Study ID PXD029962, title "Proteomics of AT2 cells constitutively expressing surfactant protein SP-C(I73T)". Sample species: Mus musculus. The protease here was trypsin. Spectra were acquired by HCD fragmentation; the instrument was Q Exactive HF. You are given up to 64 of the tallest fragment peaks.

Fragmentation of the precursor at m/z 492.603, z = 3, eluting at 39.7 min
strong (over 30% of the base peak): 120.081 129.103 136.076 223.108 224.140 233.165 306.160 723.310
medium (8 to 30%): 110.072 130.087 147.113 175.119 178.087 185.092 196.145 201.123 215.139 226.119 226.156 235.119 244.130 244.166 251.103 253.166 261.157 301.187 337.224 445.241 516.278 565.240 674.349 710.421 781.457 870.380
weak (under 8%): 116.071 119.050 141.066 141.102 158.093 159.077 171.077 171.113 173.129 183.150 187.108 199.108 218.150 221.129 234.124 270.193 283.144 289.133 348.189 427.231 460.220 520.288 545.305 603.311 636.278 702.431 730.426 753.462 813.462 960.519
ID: SYLRPITEAPSNK
Conf.: high, 99%
Explained intensity: 35%; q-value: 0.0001; Protein's organism: Mus musculus; Order not shown by the fragments: S1-Y2, L3-R4, P5-I6, T7-E8
Annotated peaks: 147.113 is y1, 261.157 is y2, 348.189 is y3, 445.241 is y4, 516.278 is y5, 251.103 is b2, 520.288 is b4, 730.426 is b6, 960.519 is b8, 129.103 is y1-H2O, 130.087 is y1-NH3, 244.130 is y2-NH3, 427.231 is y4-H2O, 813.462 is b7-H2O, 223.108 is a2, 702.431 is a6, 136.076 is imm Y
Probable co-eluting peptide: LFSASGDMR/2 at m/z 492.24, with 175.119 is y1, 306.160 is y2, 565.240 is y5, 636.278 is y6, 723.310 is y7, 870.380 is y8